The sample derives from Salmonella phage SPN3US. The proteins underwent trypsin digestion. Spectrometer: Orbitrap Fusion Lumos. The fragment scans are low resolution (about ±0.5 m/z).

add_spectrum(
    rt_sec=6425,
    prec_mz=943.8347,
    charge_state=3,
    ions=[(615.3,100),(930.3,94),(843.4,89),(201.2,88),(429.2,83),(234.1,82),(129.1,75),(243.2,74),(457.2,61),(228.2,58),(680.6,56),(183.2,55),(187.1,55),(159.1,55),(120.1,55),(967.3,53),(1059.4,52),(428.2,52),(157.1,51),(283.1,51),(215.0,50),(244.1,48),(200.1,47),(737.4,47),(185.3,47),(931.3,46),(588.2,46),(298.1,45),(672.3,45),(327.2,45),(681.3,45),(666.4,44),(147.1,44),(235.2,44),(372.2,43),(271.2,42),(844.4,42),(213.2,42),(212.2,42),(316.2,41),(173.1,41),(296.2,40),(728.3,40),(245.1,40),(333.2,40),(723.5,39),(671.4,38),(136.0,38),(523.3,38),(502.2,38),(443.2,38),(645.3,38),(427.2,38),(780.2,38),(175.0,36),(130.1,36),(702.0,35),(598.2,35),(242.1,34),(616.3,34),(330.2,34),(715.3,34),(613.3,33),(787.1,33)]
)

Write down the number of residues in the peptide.
The peptide is 29 residues long.

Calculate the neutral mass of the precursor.
The expression (m/z − 1.00728) × 3 evaluates to 2828.482 Da.

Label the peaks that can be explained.
147.1 y1
234.1 y2
333.2 y3
615.3 y6
843.4 y9
930.3 y10
1059.4 y11
200.1 b3
271.2 b4
457.2 b5
613.3 b7
728.3 b8
645.3 b13^2
681.3 b14^2
737.4 b15^2
129.1 b2 or y1-H2O
159.1 imm(W)
616.3 y6 iso1
844.4 y9 iso1
931.3 y10 iso1

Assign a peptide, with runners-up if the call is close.
1) AGAAWGVDPHLITAIIAIESGGNPNAVSK (99%)

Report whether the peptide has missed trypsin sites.
Zero missed sites.

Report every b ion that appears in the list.
b3, b4, b5, b7, b8, b13, b14 and b15.